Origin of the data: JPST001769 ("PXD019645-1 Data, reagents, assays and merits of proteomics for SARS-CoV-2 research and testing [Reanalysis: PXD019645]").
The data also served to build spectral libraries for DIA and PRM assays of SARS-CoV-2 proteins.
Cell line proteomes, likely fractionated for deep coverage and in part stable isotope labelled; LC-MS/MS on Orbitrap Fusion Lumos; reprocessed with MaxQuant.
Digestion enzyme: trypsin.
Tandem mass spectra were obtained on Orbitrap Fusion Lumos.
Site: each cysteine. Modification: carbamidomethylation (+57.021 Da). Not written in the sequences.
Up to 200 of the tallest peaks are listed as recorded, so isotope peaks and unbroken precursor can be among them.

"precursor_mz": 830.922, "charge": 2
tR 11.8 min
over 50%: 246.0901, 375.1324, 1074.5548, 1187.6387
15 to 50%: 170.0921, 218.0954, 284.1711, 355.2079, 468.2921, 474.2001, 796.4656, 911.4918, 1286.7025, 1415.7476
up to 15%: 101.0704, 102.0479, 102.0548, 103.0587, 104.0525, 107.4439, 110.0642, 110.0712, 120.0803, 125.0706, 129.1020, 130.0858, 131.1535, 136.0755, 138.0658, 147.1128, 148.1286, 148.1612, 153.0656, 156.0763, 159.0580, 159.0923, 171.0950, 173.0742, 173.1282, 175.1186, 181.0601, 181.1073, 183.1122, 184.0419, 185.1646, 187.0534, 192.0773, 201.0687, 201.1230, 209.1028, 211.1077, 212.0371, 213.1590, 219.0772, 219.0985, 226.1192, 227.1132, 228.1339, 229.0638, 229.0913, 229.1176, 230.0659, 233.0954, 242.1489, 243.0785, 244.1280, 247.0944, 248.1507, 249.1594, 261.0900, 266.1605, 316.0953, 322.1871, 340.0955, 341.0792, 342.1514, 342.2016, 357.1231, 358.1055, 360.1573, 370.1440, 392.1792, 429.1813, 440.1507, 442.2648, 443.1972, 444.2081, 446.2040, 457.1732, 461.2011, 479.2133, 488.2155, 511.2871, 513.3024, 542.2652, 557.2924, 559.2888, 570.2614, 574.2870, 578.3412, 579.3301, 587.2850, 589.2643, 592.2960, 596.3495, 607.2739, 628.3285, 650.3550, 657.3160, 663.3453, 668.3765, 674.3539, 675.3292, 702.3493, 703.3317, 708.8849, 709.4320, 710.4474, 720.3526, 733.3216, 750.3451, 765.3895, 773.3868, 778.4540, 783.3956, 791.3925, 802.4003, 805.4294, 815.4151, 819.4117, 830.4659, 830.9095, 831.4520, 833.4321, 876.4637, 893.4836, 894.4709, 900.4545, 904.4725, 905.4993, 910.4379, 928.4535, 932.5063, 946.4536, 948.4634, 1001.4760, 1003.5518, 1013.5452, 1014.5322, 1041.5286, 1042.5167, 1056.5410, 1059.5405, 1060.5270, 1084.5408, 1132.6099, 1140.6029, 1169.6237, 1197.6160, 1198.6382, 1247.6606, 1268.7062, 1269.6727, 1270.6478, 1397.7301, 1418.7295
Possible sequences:
1. NMEVLYDSLQLAHK | 99%
Modified residues: none
Bonds covered: 12 of 13
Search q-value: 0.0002
Measured neutral mass: 1659.829 Da
Residues whose order the peaks leave open: N1-M2
Peak labels:
147.1128	y1 +K
284.1711	y2 +H
355.2079	y3 +A
468.2921	y4 +L
596.3495	y5 +Q
709.4320	y6 +L
796.4656	y7 +S
911.4918	y8 +D
1074.5548	y9 +Y
1187.6387	y10 +L
1286.7025	y11 +V
1415.7476	y12 +E
246.0901	b2 +NM
375.1324	b3 +E
474.2001	b4 +V
587.2850	b5 +L
750.3451	b6 +Y
129.1020	y1-H2O
130.0858	y1-NH3
266.1605	y2-H2O
778.4540	y7-H2O
893.4836	y8-H2O
894.4709	y8-NH3
1056.5410	y9-H2O
1169.6237	y10-H2O
1268.7062	y11-H2O
1269.6727	y11-NH3
1397.7301	y12-H2O
765.3895	y13-NH3²⁺
229.0638	b2-NH3
357.1231	b3-H2O
358.1055	b3-NH3
457.1732	b4-NH3
570.2614	b5-NH3
733.3216	b6-NH3
218.0954	a2
446.2040	a4
559.2888	a5
173.1282	int SL-CO
181.1073	int AH-CO
183.1122	int SL-H2O
185.1646	int VL-CO
201.1230	int SL
209.1028	int AH
211.1077	int EV-H2O
213.1590	int VL
229.1176	int EV
233.0954	int ME-CO
242.1489	int LQ
243.0785	int ME-H2O
261.0900	int ME
322.1871	int LAH
342.2016	int EVL
360.1573	int MEV
392.1792	int LYD
442.2648	int SLQL
444.2081	int DSLQ
479.2133	int LYDS
101.0704	imm(Q)
102.0548	imm(E)
104.0525	imm(M)
110.0712	imm(H)
136.0755	imm(Y)
103.0587	imm(E)+i
219.0985	a2+i
230.0659	b2-NH3+i
247.0944	b2+i